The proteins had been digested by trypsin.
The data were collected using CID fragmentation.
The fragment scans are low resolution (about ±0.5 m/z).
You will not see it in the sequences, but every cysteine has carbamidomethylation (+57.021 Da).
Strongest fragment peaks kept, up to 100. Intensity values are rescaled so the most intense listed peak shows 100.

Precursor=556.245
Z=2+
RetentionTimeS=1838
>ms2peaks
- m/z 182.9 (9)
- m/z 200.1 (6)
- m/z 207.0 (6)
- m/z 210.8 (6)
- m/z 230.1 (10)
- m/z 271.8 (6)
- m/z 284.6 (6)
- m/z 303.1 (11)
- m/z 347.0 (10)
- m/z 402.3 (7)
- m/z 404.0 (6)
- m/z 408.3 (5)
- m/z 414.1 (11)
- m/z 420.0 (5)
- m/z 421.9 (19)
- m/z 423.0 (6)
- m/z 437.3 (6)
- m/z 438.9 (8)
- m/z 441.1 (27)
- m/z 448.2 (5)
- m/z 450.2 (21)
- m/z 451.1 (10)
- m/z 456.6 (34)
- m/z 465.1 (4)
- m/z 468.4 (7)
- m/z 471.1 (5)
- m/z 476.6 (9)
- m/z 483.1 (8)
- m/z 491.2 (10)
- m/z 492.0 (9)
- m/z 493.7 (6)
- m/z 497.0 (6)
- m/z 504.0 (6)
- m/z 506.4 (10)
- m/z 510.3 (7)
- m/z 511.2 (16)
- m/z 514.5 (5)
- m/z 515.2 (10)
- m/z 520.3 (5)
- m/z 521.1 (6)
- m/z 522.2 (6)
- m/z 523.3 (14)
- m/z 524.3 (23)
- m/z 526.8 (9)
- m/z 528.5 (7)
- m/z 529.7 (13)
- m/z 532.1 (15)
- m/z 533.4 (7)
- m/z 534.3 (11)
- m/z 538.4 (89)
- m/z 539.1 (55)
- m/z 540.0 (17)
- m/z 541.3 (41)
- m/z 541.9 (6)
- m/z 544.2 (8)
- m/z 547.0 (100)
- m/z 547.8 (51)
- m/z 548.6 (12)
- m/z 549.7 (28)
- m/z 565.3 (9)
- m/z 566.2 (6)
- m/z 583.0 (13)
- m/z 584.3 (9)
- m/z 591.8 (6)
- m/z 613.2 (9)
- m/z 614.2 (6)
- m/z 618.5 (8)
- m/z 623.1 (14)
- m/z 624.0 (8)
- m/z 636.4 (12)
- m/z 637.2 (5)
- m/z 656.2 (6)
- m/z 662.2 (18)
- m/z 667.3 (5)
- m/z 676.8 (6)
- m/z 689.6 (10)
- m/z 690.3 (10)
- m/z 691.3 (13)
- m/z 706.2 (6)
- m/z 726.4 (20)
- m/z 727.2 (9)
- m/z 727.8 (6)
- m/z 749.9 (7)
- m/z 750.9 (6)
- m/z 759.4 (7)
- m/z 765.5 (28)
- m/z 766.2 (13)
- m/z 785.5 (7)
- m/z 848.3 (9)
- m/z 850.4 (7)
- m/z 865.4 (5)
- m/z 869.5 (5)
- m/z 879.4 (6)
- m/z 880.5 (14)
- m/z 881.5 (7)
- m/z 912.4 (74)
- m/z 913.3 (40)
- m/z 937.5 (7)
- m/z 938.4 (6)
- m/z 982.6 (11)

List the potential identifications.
{"AQM(ox)EADFQR": "99%"}

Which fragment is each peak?
b2+ 200.1; y2+ 303.1; b3+ 347.0; y3+ 450.2; y7++ 456.6; p-H2O++ 547.0; y4+ 565.3; y5+ 636.4; b6+ 662.2; y6+ 765.5; y7+ 912.4; y7+ iso1 913.3; b8+ 937.5